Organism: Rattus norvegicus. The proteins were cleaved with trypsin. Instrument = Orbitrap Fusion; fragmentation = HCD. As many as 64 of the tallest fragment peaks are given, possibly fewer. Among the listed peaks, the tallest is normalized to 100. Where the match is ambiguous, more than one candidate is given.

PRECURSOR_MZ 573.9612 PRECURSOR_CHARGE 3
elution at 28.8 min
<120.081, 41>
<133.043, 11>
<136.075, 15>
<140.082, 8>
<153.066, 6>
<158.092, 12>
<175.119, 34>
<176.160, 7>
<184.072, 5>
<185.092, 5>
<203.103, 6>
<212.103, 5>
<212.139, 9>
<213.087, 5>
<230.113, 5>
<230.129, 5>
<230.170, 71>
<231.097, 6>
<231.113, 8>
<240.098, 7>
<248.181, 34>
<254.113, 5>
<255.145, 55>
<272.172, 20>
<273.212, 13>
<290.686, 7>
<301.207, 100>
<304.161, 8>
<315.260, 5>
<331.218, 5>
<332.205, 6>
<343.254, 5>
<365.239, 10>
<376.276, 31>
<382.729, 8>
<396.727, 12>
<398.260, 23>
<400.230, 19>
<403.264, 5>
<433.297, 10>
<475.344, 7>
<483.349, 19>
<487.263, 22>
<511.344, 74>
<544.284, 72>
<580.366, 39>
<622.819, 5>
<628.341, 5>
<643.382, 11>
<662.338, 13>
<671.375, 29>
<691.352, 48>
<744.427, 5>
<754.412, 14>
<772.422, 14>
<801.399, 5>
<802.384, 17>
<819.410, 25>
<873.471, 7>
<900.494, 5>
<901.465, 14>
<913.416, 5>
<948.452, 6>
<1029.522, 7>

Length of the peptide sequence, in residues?
A total of 14 residues.

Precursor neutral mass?
1718.862 Da, calculated as (m/z − 1.00728) × 3.

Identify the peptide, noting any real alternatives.
[+229.1629]-APLC[+57.0215]TEQFGSGAPR (almost certain, 99%)

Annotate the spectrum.
175.119 (y1) | 272.172 (y2) | 400.230 (y4) | 487.263 (y5) | 544.284 (y6) | 691.352 (y7) | 819.410 (y8) | 948.452 (y9) | 301.207 (b1) | 398.260 (b2) | 511.344 (b3) | 671.375 (b4) | 772.422 (b5) | 901.465 (b6) | 1029.522 (b7) | 158.092 (y1-NH3) | 255.145 (y2-NH3) | 801.399 (y8-H2O) | 802.384 (y8-NH3) | 754.412 (b5-H2O) | 273.212 (a1) | 483.349 (a3) | 643.382 (a4) | 744.427 (a5) | 873.471 (a6) | 203.103 (TE-CO internal) | 213.087 (TE-H2O internal) | 231.097 (TE internal) | 120.081 (imm F) | 133.043 (imm C(cam)) | 230.170 (whole tag)

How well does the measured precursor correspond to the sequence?
The error is +0.3 ppm relative to the theoretical m/z of 573.9610.

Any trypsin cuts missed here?
Zero.

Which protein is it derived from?
RUS family member 1 (Rusf1, Q499P8), residues 9 to 22; the same sequence is also encoded elsewhere (other genes: 1).

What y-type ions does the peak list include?
y1, y2, y4, y5, y6, y7, y8 and y9.